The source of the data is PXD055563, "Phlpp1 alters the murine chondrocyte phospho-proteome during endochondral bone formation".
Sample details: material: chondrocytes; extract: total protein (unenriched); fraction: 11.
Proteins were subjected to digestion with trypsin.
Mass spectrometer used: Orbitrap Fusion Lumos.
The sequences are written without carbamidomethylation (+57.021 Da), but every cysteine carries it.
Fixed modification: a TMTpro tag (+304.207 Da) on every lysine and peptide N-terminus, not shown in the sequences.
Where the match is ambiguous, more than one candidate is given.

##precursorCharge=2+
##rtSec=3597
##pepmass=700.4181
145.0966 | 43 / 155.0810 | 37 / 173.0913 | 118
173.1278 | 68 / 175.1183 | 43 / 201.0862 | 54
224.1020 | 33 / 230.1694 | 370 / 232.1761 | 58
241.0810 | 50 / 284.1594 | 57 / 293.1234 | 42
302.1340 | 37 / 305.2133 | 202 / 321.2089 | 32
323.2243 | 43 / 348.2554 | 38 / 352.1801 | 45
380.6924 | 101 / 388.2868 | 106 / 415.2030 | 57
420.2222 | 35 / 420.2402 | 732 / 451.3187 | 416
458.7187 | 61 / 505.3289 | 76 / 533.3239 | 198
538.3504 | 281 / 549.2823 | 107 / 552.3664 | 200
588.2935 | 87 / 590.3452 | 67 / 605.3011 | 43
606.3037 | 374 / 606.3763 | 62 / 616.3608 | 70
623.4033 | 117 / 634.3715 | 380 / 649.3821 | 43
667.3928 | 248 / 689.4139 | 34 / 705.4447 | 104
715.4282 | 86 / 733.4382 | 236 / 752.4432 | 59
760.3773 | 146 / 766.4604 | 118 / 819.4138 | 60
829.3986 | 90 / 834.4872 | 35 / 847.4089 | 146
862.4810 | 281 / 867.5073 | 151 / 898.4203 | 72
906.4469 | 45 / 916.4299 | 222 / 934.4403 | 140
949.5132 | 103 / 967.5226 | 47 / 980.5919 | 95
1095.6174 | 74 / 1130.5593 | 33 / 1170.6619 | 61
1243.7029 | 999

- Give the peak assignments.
  451.3187: y1 +K; 538.3504: y2 +S; 667.3928: y3 +E; 766.4604: y4 +V; 867.5073: y5 +T; 980.5919: y6 +I; 420.2402: b1 +D; 533.3239: b2 +I; 634.3715: b3 +T; 733.4382: b4 +V; 862.4810: b5 +E; 949.5132: b6 +S; 649.3821: y3-H2O; 616.3608: b3-H2O; 715.4282: b4-H2O; 505.3289: a2; 606.3763: a3; 705.4447: a4; 834.4872: a5; 305.2133: whole tag

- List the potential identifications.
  {"DITVESK": "99%"}
Likely interfering peptide: DEGPGSSITAEEATK/3 at m/z 700.70, with 549.2823: b2; 552.3664: y2; 606.3037: b3; 623.4033: y3; 752.4432: y4; 760.3773: b5; 847.4089: b6; 934.4403: b7